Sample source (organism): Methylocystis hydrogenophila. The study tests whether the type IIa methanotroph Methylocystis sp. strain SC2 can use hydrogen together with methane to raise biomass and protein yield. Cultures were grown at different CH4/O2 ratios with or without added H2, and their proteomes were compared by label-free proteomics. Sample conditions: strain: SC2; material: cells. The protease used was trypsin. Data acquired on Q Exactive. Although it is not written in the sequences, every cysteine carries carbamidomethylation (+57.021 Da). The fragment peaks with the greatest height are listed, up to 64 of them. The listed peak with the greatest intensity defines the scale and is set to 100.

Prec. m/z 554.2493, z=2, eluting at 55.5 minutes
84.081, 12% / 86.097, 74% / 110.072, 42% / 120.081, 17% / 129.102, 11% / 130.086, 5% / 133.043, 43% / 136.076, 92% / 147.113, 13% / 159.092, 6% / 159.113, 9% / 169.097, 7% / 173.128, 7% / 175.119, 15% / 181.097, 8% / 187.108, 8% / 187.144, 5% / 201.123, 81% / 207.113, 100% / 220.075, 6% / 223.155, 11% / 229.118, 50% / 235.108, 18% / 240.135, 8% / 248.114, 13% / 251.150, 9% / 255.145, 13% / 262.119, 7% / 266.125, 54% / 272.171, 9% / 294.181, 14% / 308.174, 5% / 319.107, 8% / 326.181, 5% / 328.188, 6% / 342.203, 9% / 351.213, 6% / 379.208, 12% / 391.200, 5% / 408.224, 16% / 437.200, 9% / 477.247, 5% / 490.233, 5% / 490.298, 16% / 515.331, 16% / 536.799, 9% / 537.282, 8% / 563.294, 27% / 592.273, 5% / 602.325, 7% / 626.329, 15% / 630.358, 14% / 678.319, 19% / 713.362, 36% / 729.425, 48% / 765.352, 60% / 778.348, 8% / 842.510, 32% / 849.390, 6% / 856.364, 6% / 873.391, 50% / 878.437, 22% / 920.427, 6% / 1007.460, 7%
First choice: AYCSAFNFK (0.99)
PTMs: only the fixed ones; Calculated mass: 1106.4855 Da; Precursor error: -1.3 ppm; Cleavages seen: 6 of 8; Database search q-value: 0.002; Order not shown by the fragments: A1-Y2, A5-F6
Peak labels: 147.113 = y1, 294.181 = y2, 408.224 = y3, 626.329 = y5, 713.362 = y6, 873.391 = y7, 437.200 = y7++, 235.108 = b2, 129.102 = y1-H2O, 130.086 = y1-NH3, 391.200 = y3-NH3, 537.282 = y4-H2O, 856.364 = y7-NH3, 207.113 = a2, 319.107 = int(CSA), 84.081 = Imm-K-NH3, 120.081 = Imm-F, 133.043 = Imm-C(cam), 136.076 = Imm-Y